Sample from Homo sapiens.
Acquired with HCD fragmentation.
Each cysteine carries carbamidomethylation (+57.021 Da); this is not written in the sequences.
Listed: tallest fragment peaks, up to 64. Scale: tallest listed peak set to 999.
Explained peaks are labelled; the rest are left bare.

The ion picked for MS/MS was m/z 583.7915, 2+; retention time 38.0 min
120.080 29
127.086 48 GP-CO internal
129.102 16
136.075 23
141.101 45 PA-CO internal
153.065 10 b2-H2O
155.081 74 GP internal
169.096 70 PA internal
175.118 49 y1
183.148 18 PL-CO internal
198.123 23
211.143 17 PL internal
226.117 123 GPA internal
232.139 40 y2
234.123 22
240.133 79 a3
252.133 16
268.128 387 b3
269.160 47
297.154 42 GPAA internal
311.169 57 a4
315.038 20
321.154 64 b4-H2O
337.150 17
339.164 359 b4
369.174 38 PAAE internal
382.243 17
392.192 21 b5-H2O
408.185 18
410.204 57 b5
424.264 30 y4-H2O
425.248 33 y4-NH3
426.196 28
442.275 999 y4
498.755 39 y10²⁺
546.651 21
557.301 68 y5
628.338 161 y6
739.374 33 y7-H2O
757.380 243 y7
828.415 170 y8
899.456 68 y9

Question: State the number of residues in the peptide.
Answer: It has 12 residues.

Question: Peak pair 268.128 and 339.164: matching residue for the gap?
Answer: A gap of 71.036 fits alanine (A), residue mass 71.037.

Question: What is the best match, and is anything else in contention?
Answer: [+42.0106]-AGPAAEADPLGR
Certainty: 0.99
Other contenders: none

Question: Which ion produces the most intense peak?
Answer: The signal at m/z 442.275 corresponds to y4, namely the last 4 residues (PLGR), charge 1+.

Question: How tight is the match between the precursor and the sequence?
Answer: Calculated m/z 583.7937 implies an error of -3.7 ppm.

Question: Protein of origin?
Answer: E3 ubiquitin-protein ligase RNF114 (RNF114, Q9Y508), residues 15 to 26.

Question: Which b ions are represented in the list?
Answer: b3, b4 and b5.